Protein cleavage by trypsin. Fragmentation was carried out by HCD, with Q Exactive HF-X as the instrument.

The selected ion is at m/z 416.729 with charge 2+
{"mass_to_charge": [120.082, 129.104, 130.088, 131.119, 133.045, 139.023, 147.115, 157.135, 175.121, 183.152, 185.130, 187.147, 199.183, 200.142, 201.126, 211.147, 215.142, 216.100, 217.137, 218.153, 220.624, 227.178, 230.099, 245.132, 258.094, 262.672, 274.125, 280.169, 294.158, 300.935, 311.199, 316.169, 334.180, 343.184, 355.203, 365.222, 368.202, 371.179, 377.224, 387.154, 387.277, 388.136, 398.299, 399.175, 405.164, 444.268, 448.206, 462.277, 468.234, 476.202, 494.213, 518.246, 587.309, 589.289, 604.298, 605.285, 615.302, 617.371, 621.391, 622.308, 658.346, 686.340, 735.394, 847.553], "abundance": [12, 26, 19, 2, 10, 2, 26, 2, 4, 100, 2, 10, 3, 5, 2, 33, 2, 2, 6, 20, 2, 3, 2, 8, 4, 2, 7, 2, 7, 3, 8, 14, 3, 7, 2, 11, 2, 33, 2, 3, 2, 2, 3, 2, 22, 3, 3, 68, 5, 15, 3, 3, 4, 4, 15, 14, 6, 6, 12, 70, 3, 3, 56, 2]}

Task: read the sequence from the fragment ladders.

Precursor (2+) at m/z 416.729: neutral mass 831.443 Da.

y series from the C-terminal end, starting value H2O + H+ (19.018):
y1 147.115: +128.097 = K
y2 218.153: +71.038 = A
y3 365.222: +147.069 = F
y4 462.277: +97.055 = P
y5 622.308: +160.031 = C(+57.02)
y6 735.394: +113.086 = L/I
Interval from the last y ion to the full peptide (MH+): 97.06 = P

b series read N-terminus first; origin at a proton (1.007):
b2 211.147: +210.140 = possibly L/I + P
b3 371.179: +160.032 = C(+57.02)
b4 468.234: +97.055 = P
b5 615.302: +147.068 = F
b6 686.340: +71.038 = A
From the final b ion to the full peptide (MH+, water subtracted): 128.10 = K

So the match is PLC(cam)PFAK, and its mass works out to 831.431 Da. The mass differences alone cannot distinguish L from I.

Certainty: near certain, 99%
Annotated peaks:
immonium F: 120.082
y1-H2O: 129.104
y1-NH3: 130.088
immonium C(cam): 133.045
y1: 147.115
a2: 183.152
y2-H2O: 200.142
y2-NH3: 201.126
b2: 211.147
int(PF-CO): 217.137
y2: 218.153
int(C(cam)P-CO): 230.099
int(PF): 245.132
int(C(cam)P): 258.094
int(LC(cam)): 274.125
int(PFA): 316.169
a3: 343.184
y3: 365.222
y6++: 368.202
b3: 371.179
int(C(cam)PF): 405.164
y4-H2O: 444.268
y4: 462.277
b4: 468.234
int(C(cam)PFA): 476.202
int(LC(cam)PF): 518.246
a5: 587.309
y5-NH3: 605.285
b5: 615.302
y5: 622.308
a6: 658.346
b6: 686.340
y6: 735.394